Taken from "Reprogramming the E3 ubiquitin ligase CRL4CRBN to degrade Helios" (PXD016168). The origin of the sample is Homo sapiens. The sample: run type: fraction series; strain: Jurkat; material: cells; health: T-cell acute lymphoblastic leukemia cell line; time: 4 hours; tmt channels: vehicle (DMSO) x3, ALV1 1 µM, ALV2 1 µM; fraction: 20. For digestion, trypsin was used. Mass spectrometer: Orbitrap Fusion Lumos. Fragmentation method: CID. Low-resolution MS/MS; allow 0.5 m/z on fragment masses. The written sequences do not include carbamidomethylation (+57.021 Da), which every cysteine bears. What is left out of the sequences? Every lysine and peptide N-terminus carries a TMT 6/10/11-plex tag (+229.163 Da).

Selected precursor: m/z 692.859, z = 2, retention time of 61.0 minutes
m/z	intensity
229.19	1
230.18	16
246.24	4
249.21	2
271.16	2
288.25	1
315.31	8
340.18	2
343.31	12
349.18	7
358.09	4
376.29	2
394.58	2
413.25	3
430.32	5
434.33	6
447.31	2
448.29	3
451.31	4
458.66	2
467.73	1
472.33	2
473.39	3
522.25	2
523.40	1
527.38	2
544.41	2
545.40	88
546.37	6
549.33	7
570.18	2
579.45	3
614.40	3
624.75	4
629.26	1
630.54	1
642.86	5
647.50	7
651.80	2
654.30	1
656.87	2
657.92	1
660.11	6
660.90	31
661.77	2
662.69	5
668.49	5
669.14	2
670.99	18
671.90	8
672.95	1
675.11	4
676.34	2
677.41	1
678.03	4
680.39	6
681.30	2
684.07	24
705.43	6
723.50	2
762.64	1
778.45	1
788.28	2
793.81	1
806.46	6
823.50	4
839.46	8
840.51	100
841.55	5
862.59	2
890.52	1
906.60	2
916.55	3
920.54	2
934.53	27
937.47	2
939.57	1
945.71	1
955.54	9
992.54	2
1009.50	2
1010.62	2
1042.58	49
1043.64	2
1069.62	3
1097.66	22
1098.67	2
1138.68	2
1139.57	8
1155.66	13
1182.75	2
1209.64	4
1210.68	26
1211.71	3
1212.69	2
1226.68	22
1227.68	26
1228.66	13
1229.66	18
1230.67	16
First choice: ISDCTQYLR
Assignment confidence: 0.99
Could also be: -
Modifications: only the fixed ones; Elemental formula: C56[13C]4H98N15[15N]O19S; Calculated monoisotopic mass: 1383.7019 Da; Matched intensity: 55%; Bond coverage: 8 of 8; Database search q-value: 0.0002; Source protein: WD repeat-containing protein 19 (WDR19, Q8NEZ3); Position in protein: 1329-1337; Protein's organism: Homo sapiens; Order not fixed by the main ion series: none
Marked peaks: 840.51: y6, 545.40: b3, 1042.58: y8, 934.53: b6, 1210.68: b8, 684.07: precursor-H2O²⁺, 1097.66: b7, 343.31: b1, 955.54: y7, 315.31: a1, 680.39: y5, 806.46: b5, 705.43: b4, 546.37: b3 iso1, 434.33: y3-NH3, 430.32: b2, 841.55: y6 iso1, 823.50: y6-NH3, 451.31: y3, 916.55: b6-H2O, 579.45: y4, 1069.62: a7, 1211.71: b8 iso1, 527.38: b3-H2O, 1043.64: y8 iso1, 681.30: y5 iso1, 1098.67: b7 iso1